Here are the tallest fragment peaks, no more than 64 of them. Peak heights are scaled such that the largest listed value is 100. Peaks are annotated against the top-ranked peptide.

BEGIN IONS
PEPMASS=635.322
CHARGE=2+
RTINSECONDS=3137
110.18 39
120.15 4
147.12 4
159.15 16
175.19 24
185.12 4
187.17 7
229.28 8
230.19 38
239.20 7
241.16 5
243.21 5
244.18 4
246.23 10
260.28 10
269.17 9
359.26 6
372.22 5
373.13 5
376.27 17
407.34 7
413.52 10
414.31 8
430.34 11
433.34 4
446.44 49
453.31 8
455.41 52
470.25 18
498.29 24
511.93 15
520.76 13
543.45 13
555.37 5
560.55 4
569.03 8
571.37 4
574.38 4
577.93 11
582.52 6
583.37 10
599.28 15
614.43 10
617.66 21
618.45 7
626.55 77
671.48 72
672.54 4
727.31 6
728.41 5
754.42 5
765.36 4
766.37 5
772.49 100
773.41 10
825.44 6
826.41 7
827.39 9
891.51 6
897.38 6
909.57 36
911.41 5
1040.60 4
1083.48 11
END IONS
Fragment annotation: [(772.49, "y8"), (626.55, "precursor-H2O++"), (671.48, "y7"), (455.41, "y9++"), (446.44, "y9-H2O++"), (110.18, "immonium H"), (230.19, "b2"), (909.57, "y9"), (498.29, "b4"), (175.19, "y1"), (470.25, "a4"), (511.93, "y10-H2O++"), (599.28, "b5"), (520.76, "y10++"), (543.45, "y5"), (577.93, "y11++"), (430.34, "y4"), (614.43, "y6"), (773.41, "y8 isotope"), (569.03, "y11-H2O++"), (891.51, "y9-H2O"), (727.31, "b7"), (359.26, "y3"), (754.42, "y8-H2O"), (911.41, "b9"), (1040.60, "y10"), (672.54, "y7 isotope"), (571.37, "a5")]
Possible sequences: {"DNMHTGALAALR": "99%"}
Modified residues: none; Formula: C52H88N18O17S; Calculated monoisotopic mass: 1268.6296 Da; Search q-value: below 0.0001; Source protein: Uncharacterized protein (SPN3US_0039, G5DED2); Location: 280-291; Species: Salmonella phage; Neutral mass: 1268.629 Da

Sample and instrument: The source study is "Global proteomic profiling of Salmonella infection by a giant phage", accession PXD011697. Sample source (organism): Salmonella phage SPN3US. Conditions of this sample: material: cells; medium: M9CA medium with glucose. Protease for the digest: trypsin. Recorded on Orbitrap Fusion Lumos. Low-resolution MS/MS; allow 0.5 m/z on fragment masses.